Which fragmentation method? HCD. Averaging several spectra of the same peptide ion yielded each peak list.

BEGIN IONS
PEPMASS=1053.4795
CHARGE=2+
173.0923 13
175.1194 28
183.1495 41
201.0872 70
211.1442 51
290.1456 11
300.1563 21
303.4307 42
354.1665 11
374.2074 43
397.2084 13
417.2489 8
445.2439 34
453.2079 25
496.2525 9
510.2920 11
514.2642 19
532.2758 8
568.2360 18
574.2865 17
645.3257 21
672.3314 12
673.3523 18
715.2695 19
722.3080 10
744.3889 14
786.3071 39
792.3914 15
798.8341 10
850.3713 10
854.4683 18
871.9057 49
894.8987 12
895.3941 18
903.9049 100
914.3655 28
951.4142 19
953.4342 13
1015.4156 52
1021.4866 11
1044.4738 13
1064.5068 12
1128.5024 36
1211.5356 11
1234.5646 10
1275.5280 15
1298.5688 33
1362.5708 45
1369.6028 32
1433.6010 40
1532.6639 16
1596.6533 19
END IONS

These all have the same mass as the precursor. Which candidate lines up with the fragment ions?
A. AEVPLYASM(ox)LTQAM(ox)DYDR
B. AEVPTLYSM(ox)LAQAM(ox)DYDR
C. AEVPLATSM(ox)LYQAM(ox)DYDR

Choice A, AEVPLYASM(ox)LTQAM(ox)DYDR.

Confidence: 0.99
Matched peaks: y1 175.1194 | y2 290.1456 | y3 453.2079 | y4 568.2360 | y5 715.2695 | y6 786.3071 | y7 914.3655 | y8 1015.4156 | y9 1128.5024 | y10 1275.5280 | y11 1362.5708 | y12 1433.6010 | y13 1596.6533 | y13²⁺ 798.8341 | y15²⁺ 903.9049 | y16²⁺ 953.4342 | b2 201.0872 | b3 300.1563 | b4 397.2084 | b5 510.2920 | b6 673.3523 | b7 744.3889 | y6-CH4SO 722.3080 | y7-CH4SO 850.3713 | y8-CH4SO 951.4142 | y9-CH4SO 1064.5068 | y10-CH4SO 1211.5356 | y11-CH4SO 1298.5688 | y12-CH4SO 1369.6028 | y13-CH4SO 1532.6639 | y15-CH4SO²⁺ 871.9057 | y15-H2O²⁺ 894.8987 | y15-NH3²⁺ 895.3941 | a2 173.0923 | p-CH4SO²⁺ 1021.4866 | p-H2O²⁺ 1044.4738 | internal PL-CO 183.1495 | internal PL 211.1442 | internal PLY 374.2074 | internal PLYA 445.2439 | internal PLYAS 532.2758